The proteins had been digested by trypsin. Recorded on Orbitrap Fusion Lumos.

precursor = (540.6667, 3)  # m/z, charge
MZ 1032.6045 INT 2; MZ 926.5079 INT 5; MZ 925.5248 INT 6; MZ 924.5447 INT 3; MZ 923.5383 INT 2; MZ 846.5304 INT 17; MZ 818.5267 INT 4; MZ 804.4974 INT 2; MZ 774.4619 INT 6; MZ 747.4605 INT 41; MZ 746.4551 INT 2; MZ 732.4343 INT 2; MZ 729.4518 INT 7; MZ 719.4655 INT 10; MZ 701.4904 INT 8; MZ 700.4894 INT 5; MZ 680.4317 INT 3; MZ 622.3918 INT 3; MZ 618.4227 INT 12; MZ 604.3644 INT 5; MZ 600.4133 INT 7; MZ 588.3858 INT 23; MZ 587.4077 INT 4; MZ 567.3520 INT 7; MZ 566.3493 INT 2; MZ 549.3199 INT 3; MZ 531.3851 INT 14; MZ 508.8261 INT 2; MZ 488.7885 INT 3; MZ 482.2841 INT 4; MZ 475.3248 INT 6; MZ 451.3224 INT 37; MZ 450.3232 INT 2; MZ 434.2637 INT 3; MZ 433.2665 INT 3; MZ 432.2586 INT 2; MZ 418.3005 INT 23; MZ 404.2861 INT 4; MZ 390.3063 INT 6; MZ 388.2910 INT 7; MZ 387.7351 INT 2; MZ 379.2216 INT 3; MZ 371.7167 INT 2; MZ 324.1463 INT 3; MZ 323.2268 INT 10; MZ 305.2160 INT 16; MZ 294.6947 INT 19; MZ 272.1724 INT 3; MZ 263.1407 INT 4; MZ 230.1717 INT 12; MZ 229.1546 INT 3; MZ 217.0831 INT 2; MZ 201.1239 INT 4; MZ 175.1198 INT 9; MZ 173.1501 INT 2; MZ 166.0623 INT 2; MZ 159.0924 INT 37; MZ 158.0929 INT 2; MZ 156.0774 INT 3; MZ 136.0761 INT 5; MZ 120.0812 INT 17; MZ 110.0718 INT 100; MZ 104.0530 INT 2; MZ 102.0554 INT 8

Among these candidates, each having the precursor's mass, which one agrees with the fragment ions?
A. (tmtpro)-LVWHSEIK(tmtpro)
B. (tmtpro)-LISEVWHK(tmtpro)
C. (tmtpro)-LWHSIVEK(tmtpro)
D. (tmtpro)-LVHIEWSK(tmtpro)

(tmtpro)-LISEVWHK(tmtpro), labeled B. In terms of matched b and y ions, the counts are 2 for A, 11 for B, 2 for C and 2 for D.

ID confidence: very high
Fragment assignments: 102.06 = immonium E, 110.07 = immonium H, 159.09 = immonium W, 201.12 = internal IS, 217.08 = internal SE, 294.69 = y2(2+), 305.22 = intact tag, 324.15 = internal WH, 379.22 = y3-17(2+), 387.74 = y3(2+), 390.31 = a1, 418.30 = b1, 451.32 = y1, 531.39 = b2, 588.39 = y2, 600.41 = b3-18, 618.42 = b3, 719.47 = a4, 729.45 = b4-18, 747.46 = b4, 774.46 = y3, 846.53 = b5, 1032.60 = b6